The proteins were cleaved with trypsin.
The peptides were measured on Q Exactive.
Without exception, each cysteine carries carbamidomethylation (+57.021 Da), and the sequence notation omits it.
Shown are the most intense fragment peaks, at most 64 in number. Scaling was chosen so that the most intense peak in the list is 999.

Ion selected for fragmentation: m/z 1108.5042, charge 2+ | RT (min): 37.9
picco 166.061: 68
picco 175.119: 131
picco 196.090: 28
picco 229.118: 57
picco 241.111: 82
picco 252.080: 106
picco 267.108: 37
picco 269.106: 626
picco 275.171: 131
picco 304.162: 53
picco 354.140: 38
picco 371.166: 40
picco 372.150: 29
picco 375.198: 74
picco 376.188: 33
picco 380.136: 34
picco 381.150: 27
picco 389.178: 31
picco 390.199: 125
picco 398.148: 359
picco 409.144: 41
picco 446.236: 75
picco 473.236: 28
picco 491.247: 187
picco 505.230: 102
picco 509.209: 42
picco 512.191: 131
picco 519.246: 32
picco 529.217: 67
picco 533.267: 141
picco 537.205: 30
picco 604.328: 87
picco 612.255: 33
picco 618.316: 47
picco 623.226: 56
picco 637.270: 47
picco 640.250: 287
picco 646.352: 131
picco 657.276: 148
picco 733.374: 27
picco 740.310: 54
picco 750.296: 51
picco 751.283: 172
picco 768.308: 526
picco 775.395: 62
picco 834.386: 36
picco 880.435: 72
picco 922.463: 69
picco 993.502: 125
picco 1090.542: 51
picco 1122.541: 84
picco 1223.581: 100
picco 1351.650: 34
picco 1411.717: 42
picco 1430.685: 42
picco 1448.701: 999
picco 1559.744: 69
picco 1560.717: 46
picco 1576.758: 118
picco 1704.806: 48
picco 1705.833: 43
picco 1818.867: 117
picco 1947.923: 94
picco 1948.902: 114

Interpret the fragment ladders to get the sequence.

Precursor record: m/z 1108.5042 | charge 2+ | neutral mass 2214.994 Da.

With water plus a proton (19.018) as the starting point, the y ladder from the C-terminus reads:
y1 175.119: +156.101 = R
y2 304.162: +129.043 = E
y3 375.198: +71.036 = A
y4 446.236: +71.038 = A
y5 533.267: +87.031 = S
y6 646.352: +113.085 = L/I
y7 775.395: +129.043 = E
y8 922.463: +147.068 = F
y9 993.502: +71.039 = A
y10 1122.541: +129.039 = E
y11 1223.581: +101.040 = T
y12 1351.650: +128.069 = Q
y13 1448.701: +97.051 = P
y14 1576.758: +128.057 = Q
y15 1704.806: +128.048 = Q
y16 1818.867: +114.061 = N
Taking the last y ion from MH+ leaves 397.13 = a gap that this step does not resolve

b ladder, starting at 1.007 for a proton, read from the N-terminus:
b2 269.106: +268.099 = possibly H + M
b3 398.148: +129.042 = E
b4 512.191: +114.043 = N
b5 640.250: +128.059 = Q
b6 768.308: +128.058 = Q

Putting the steps together: (268.099 Da)ENQQPQTEAFELSAAER. This is not a full sequence. Leu and Ile weigh the same, so both are written L.

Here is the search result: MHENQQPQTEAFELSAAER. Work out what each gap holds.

268.099: MH, 268.099 by calculation
Its calculated mass is 2214.996 Da, and the precursor gives 2214.994.

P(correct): 0.99
Identified fragments: y_1 = 175.119 | a_2 = 241.111 | int HE = 267.108 | b_2 = 269.106 | y_2 = 304.162 | int ENQ-H2O = 354.140 | int NQQ = 371.166 | int ENQ = 372.150 | y_3 = 375.198 | b_3-H2O = 380.136 | int HEN = 381.150 | int FEL = 390.199 | b_3 = 398.148 | y_4 = 446.236 | int HENQ = 509.209 | b_4 = 512.191 | y_5 = 533.267 | b_10 2+ = 612.255 | b_5-NH3 = 623.226 | b_5 = 640.250 | y_6 = 646.352 | a_6 = 740.310 | b_6-H2O = 750.296 | b_6-NH3 = 751.283 | b_6 = 768.308 | y_7 = 775.395 | y_8 = 922.463 | y_9 = 993.502 | y_10 = 1122.541 | y_11 = 1223.581 | y_12 = 1351.650 | y_13-H2O = 1430.685 | y_13 = 1448.701 | y_14-NH3 = 1559.744 | y_14 = 1576.758 | y_15 = 1704.806 | y_16 = 1818.867